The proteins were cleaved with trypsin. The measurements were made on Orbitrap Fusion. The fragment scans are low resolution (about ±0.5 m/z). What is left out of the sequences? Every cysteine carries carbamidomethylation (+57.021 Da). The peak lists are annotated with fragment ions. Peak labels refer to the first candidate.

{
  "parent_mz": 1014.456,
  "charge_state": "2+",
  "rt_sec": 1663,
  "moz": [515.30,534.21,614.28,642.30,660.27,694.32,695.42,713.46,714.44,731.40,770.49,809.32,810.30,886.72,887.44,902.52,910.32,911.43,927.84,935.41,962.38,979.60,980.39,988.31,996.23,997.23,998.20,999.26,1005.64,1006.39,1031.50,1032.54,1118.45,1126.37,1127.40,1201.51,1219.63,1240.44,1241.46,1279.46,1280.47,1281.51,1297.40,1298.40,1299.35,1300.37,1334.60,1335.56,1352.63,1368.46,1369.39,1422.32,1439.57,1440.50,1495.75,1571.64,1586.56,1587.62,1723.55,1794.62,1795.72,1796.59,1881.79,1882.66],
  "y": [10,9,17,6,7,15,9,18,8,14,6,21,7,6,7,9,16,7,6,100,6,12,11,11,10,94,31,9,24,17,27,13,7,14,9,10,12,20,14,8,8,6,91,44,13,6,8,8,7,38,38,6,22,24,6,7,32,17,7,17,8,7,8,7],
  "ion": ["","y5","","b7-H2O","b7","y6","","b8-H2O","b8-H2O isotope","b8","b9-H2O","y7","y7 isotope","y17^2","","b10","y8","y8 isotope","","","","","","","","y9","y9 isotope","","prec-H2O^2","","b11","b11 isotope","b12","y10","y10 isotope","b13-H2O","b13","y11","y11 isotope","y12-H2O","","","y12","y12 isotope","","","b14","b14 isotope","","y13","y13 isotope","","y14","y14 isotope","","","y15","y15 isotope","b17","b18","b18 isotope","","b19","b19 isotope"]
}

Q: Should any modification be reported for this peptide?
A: No.

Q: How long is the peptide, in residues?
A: Residues: 20.

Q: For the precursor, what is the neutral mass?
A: 2026.897 Da, obtained as 2 × (m/z − 1.00728).

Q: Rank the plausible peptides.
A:
* GVVSVFAAGNESTDCDNASK - very high

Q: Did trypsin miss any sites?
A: There are none.

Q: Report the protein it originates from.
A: S8 family serine peptidase (PTZ04_20365, A0ABT5UUI4), residues 316 to 335; it is shared, with other genes numbering 1.

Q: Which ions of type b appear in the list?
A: b7, b8, b10, b11, b12, b13, b14, b17, b18 and b19.

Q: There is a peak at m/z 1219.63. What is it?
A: mz=1219.63; ion=b13; description=the first 13 residues (GVVSVFAAGNEST), charge 1+